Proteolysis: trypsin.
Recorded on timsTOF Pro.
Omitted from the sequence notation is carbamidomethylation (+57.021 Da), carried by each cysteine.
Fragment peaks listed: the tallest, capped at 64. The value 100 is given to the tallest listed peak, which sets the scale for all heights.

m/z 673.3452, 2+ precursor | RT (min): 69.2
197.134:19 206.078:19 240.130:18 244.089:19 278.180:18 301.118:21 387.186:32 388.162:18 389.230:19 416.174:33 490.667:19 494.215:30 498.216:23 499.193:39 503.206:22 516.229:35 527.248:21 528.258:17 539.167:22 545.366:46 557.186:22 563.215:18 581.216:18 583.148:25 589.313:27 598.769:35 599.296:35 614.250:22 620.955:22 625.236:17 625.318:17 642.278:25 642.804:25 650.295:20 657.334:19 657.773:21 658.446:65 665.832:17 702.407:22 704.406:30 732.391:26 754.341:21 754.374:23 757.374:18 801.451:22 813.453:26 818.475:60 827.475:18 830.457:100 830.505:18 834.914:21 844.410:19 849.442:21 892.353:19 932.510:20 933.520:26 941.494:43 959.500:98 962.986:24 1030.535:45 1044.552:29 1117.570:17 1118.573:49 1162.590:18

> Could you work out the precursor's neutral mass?
Result 1344.676 Da; calc: (m/z − 1.00728) × 2.

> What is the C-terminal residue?
K, that is, lysine.

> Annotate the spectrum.
387.186 b4
416.174 internal SAEQ
498.216 b5-H2O
516.229 b5
589.313 y5
702.407 y6
757.374 b7
830.457 y7
941.494 y8-H2O
959.500 y8
1030.535 y9
1117.570 y10

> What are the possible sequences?
DLSAEQLDDVLK
Estimated confidence: near certain, 99%